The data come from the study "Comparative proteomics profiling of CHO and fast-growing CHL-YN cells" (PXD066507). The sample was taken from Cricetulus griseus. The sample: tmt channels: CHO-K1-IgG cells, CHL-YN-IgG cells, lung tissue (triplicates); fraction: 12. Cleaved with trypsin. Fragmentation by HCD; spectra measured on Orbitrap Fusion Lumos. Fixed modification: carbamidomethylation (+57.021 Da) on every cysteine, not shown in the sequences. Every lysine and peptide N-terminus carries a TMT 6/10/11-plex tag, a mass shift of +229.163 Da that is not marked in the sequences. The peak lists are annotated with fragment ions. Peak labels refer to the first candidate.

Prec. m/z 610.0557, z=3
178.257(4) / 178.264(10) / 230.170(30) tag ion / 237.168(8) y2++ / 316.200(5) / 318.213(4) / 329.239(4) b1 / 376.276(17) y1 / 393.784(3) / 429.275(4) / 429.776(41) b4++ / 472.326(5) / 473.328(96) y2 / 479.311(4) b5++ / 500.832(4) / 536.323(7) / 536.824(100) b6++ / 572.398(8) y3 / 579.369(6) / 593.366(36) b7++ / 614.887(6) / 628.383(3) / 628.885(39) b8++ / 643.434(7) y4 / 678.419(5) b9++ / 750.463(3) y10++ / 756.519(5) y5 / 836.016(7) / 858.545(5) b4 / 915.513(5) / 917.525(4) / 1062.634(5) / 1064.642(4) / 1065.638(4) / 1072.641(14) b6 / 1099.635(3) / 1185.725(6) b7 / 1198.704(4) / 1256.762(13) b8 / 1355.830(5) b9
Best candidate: VKGDVDLAVPK [99%]
Modified residues: only the fixed ones; Elemental formula: C75[13C]12H149N16[15N]3O22; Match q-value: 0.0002; Residues whose order the peaks leave open: K2-D4